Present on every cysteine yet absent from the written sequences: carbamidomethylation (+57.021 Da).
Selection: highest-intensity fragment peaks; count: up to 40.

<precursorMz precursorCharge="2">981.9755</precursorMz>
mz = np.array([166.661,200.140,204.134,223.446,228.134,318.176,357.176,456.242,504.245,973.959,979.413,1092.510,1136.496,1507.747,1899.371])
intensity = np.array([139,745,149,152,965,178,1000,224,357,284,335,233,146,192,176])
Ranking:
  NIEVADTKICSIDGENGK 0.90
PTMs: only the fixed ones; Monoisotopic mass: 1961.9364 Da; Error: +0.0 ppm; Intensity explained: 79%; Backbone bonds with an ion: 8 of 17; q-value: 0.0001; Protein's organism: Nitrososphaera viennensis; Measured neutral mass: 1961.936 Da; Residues whose order the peaks leave open: N1-I2, A5-K8, C10-D13, G14-E15, G17-K18
Peaks accounted for: a2 (200.14), y2 (204.13), b2 (228.13), y3 (318.18), b3 (357.18), b4 (456.24), y5 (504.25), y9 (979.41), y10 (1092.51)

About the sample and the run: Organism: Nitrososphaera viennensis EN76. The protease here was trypsin. Tandem mass spectra were obtained on Q Exactive Plus. Fragment m/z values are singly charged equivalents where a charge could be assigned, and as recorded otherwise.